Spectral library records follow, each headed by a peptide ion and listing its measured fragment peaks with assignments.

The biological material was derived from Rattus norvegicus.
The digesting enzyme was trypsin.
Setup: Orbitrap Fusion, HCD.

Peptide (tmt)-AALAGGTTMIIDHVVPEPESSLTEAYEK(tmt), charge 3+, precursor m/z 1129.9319
138.055(16); 181.599(24); 199.108(19) PE-CO internal; 214.181(24); 225.099(31) DH-CO internal; 227.103(42) PE internal;
230.171(100) tag ion; 253.094(40) DH internal; 273.213(22) a1; 301.208(33) b1; 314.136(24) PES internal; 318.193(19);
352.162(23) DHV internal; 366.179(27) IDH internal; 372.246(51) b2; 376.277(63) y1; 383.157(17); 418.746(71);
427.752(98); 457.336(15) a3; 485.330(77) b3; 493.273(16); 505.320(25) y2; 556.368(64) b4;
613.389(35) b5; 668.383(32) y3; 670.410(33) b6; 739.421(42) y4; 753.447(16) b7-H2O; 771.458(42) b7;
828.481(17); 854.496(47) b8-H2O; 872.506(86) b8; 969.513(15) y6; 975.552(16) a9; 985.537(28) b9-H2O;
1003.547(84) b9; 1116.630(42) b10; 1344.742(60) b12; 1482.753(16) y11
Reliability: 0.99

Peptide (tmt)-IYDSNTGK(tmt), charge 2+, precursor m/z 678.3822
136.075(3) immonium Y; 173.149(4); 175.156(2); 176.159(4); 186.153(4); 188.159(6);
229.167(2); 230.170(100) tag ion; 230.176(5); 248.180(4); 279.097(3) YD internal; 315.259(23) a1;
343.254(23) b1; 365.239(2); 376.276(11) y1; 433.298(15) y2; 478.324(2) a2; 506.318(7) b2;
534.346(10) y3; 549.361(3); 621.346(30) b3; 631.362(3) y4-NH3; 648.389(4) y4; 708.378(6) b4;
735.421(18) y5; 765.329(2); 794.427(3) a5; 822.421(6) b5; 850.449(5) y6; 895.473(2) a6;
923.471(3) b6; 998.500(2); 1013.512(15) y7; 1126.596(4); 1180.609(3); 1183.618(2);
1197.634(8); 1198.633(10); 1200.643(7); 1201.639(8)
Reliability: 0.99

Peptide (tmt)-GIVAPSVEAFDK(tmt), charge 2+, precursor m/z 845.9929
173.149(7); 175.119(6); 186.153(7); 187.071(7); 188.159(10); 199.108(8);
227.102(10); 230.170(88) tag ion; 259.196(7) a1; 287.192(37) b1; 300.155(10) VEA internal; 311.135(7);
317.203(8); 341.145(13); 372.281(37) a2; 374.224(16); 376.276(35) y1; 400.276(49) b2;
459.313(12); 470.187(7); 471.349(12) a3; 487.308(17); 491.303(7) y2; 499.344(35) b3;
530.350(23); 542.387(6) a4; 544.329(26); 570.381(19) b4; 596.361(7); 638.371(6) y3;
641.381(6); 645.377(36); 673.372(100); 709.407(7) y4; 711.347(7); 758.461(16);
786.456(46); 899.540(14); 1012.622(6); 1121.605(6) y8
Reliability: 0.99

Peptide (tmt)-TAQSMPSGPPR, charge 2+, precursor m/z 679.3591
158.092(14) y1-NH3; 173.149(9); 175.119(39) y1; 176.159(9); 183.149(11); 186.153(9);
188.160(10); 212.139(8); 230.170(100) tag ion; 255.145(9) y2-NH3; 286.151(7); 303.177(86);
303.223(7) a1; 316.218(28); 319.172(9); 331.218(11) b1; 344.213(53); 352.198(17) y3-NH3;
376.276(8); 402.255(7) b2; 441.266(12); 526.355(8); 530.314(11) b3; 554.351(15);
593.304(8) y6-NH3; 617.346(21) b4; 625.387(16); 671.350(10); 748.386(11) b5; 749.388(12);
753.446(9); 805.379(15); 829.406(7); 990.493(10); 1015.515(34); 1028.500(10);
1129.552(14); 1183.569(8); 1200.589(34); 1203.597(25)
Reliability: 0.99

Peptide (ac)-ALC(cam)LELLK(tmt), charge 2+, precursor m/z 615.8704
120.081(8); 133.043(20) immonium C(cam); 136.075(3); 155.118(3); 175.119(4); 183.113(13);
199.144(3) a2; 215.139(5) LE-CO internal; 227.139(24) b2; 229.100(4); 230.170(32) tag ion; 243.134(6) LE internal;
244.165(17); 246.127(28) LC(cam)-CO internal; 248.180(5); 257.095(5); 274.122(26) LC(cam) internal; 296.160(60);
319.096(4); 344.213(4); 359.249(3) y1-NH3; 376.276(100) y1; 387.170(27) b3; 387.206(4) LC(cam)L internal;
403.165(19) C(cam)LE internal; 409.245(21); 416.262(3); 471.313(3); 489.360(75) y2; 500.254(7) b4;
516.248(7) LC(cam)LE internal; 597.916(4); 599.896(6); 602.444(48) y3; 665.801(3); 666.302(4);
713.476(8) y4-H2O; 731.486(48) y4; 844.570(22) y5; 1004.601(4) y6
Reliability: 0.99